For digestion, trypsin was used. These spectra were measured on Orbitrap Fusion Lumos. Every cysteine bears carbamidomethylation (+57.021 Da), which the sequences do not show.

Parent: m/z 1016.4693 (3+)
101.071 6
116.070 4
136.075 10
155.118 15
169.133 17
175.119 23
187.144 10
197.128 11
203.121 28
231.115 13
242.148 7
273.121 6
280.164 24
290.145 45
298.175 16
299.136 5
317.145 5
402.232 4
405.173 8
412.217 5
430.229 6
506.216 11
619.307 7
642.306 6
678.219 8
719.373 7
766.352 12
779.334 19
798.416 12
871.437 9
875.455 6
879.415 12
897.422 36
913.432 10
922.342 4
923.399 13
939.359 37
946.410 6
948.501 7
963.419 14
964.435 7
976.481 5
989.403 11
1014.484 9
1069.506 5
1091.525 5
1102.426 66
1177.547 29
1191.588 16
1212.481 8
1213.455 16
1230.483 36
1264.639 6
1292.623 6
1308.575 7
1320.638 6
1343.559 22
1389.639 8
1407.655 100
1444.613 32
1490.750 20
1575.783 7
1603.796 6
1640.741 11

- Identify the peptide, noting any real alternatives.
  VMYTDRPLSQTDPVTLQYCCLTDDR
Assignment confidence: firm, 99%

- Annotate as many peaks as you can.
  175.119  y1
290.145  y2
405.173  y3
506.216  y4
619.307  y5
779.334  y6
939.359  y7
1102.426  y8
1230.483  y9
1343.559  y10
1444.613  y11
1640.741  y13
231.115  b2
766.352  b6
976.481  b8
1191.588  b10
1292.623  b11
1407.655  b12
1603.796  b14
273.121  y2-NH3
922.342  y7-NH3
1212.481  y9-H2O
1213.455  y9-NH3
1389.639  b12-H2O
203.121  a2
948.501  a8
1264.639  a11
1575.783  a14
169.133  internal PV-CO
197.128  internal PV
242.148  internal LQ
280.164  internal PLS-H2O
298.175  internal PLS
299.136  internal SQT-H2O
317.145  internal SQT
430.229  internal LSQT
642.306  internal PLSQTD
101.071  Q immonium
136.075  Y immonium

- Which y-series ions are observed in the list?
  y1, y2, y3, y4, y5, y6, y7, y8, y9, y10, y11 and y13.